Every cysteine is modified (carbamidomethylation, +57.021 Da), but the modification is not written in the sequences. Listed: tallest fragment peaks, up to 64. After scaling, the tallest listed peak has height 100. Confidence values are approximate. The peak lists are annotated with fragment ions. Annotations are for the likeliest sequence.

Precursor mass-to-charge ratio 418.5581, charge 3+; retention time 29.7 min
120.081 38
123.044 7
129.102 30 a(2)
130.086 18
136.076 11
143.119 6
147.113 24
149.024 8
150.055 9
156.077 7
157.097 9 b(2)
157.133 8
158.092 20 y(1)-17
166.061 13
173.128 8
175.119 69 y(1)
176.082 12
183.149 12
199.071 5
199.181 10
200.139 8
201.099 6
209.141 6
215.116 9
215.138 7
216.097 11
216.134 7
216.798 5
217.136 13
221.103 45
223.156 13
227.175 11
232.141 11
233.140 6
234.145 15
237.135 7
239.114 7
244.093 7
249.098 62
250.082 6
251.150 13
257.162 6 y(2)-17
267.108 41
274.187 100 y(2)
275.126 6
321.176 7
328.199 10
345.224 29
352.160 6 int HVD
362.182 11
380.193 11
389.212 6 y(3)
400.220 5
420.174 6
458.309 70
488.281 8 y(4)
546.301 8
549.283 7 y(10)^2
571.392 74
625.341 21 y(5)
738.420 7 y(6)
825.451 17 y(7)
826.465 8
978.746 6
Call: VGGSQSLHVDVR
Posterior probability: 0.99
Mods: none | Theoretical neutral mass: 1252.6524 Da | Explained intensity: 29% | Bonds covered: 8 of 11 | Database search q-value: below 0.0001 | From protein: Psp operon transcriptional activator (pspF, B4EWK7) | Protein positions: 132-143

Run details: Species in the dataset: Candida albicans and Proteus mirabilis HI4320. The sample: strain: HI4320; medium: KBM cell culture medium; treatment: none (unconditioned medium); time: 5 h. The digestion used trypsin. Source instrument: Q Exactive HF.